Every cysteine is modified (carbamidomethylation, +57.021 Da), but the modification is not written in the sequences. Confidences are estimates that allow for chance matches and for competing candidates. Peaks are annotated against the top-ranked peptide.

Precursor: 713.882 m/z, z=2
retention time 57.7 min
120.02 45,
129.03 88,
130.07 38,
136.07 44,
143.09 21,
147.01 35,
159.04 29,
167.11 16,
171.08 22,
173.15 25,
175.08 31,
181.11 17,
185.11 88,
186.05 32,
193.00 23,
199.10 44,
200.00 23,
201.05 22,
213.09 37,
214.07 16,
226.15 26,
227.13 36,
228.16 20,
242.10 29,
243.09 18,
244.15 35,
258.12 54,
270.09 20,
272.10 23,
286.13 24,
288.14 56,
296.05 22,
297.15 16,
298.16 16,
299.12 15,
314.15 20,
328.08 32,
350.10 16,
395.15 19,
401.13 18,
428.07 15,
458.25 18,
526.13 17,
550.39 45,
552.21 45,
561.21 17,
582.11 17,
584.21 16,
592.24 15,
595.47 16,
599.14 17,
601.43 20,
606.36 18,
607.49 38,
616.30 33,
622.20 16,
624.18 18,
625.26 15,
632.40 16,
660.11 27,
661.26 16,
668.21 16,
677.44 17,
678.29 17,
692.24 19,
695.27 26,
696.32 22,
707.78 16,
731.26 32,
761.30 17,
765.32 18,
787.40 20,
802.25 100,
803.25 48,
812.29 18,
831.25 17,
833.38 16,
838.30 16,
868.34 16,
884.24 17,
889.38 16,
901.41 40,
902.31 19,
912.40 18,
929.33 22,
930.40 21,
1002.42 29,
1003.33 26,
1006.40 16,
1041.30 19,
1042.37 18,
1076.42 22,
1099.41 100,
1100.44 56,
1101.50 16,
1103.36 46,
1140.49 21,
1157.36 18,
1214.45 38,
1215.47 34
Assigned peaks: 175.08 y1 +R | 288.14 y2 +L | 616.30 y5 +NVD | 731.26 y6 +D | 802.25 y7 +A | 901.41 y8 +V | 1002.42 y9 +T | 1099.41 y10 +P | 550.39 y10++ | 1214.45 y11 +D | 213.09 b2 +VI | 328.08 b3 +D | 526.13 b5 +PT | 270.09 y2-H2O | 1006.40 b10-H2O | 185.11 a2 | 803.25 y7 iso1 | 902.31 y8 iso1 | 1100.44 y10 iso1 | 1215.47 y11 iso1
Possible peptides:
- VIDPTVADNVDLR (99%)
Modified residues: none | Elemental formula: C61H103N17O22 | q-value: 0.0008 | Measured neutral mass: 1425.749 Da | Residues the ladder does not order: V1-I2, N9-D11

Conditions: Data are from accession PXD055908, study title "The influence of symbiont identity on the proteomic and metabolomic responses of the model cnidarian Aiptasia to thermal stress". Sample: Exaiptasia diaphana. The sample: material: host tissue fraction (symbionts removed). Proteolysis: trypsin. Instrument used: Orbitrap Fusion Lumos. Fragmentation used: HCD. Low-resolution MS/MS; allow 0.5 m/z on fragment masses.